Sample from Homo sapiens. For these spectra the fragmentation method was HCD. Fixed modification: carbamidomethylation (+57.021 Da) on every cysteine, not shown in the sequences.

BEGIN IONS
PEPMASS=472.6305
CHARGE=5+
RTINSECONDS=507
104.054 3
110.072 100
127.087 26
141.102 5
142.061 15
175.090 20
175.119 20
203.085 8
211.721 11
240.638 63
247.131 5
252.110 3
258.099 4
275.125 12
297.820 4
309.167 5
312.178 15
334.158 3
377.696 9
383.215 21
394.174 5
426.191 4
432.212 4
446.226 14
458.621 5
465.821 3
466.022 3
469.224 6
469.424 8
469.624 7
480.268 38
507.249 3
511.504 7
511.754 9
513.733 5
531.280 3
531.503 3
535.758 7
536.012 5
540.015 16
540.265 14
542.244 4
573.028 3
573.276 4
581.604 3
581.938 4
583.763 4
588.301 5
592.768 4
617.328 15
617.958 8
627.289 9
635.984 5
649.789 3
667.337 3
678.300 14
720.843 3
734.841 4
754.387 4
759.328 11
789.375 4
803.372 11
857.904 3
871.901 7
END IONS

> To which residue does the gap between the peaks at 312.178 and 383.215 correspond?
Observed difference: 71.037. Matching residue: alanine (A). Residue mass: 71.037.

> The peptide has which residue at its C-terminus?
Arginine, symbol R.

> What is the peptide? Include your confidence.
AMNHGRFPDGTNGLHHHPAHR
P(correct): 99%
Alternative assignments: none found

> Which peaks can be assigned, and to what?
immonium M (104.05), immonium H (110.07), a2 (175.09), y1 (175.12), b2 (203.09), y4^2 (240.64), internal-HH-CO (247.13), internal-NH (252.11), internal-HH (275.13), y7^3 (297.82), y5^2 (309.17), y2 (312.18), b6^2 (334.16), y6^2 (377.70), y3 (383.22), y19^5 (432.21), y7^2 (446.23), precursor-NH3^5 (469.22), precursor-NH3^5 iso1 (469.42), precursor-NH3^5 iso2 (469.62), y4 (480.27), b9^2 (513.73), y9^2 (531.28), b10^2 (542.24), b16^3 (581.60), b16^3 iso1 (581.94), b11-H2O^2 (583.76), y10^2 (588.30), b11^2 (592.77), y5 (617.33), b17^3 (627.29), y17^3 (635.98), b12^2 (649.79), y12^2 (667.34), b13^2 (678.30), b14^2 (734.84), y6 (754.39), b15^2 (803.37), b16^2 (871.90)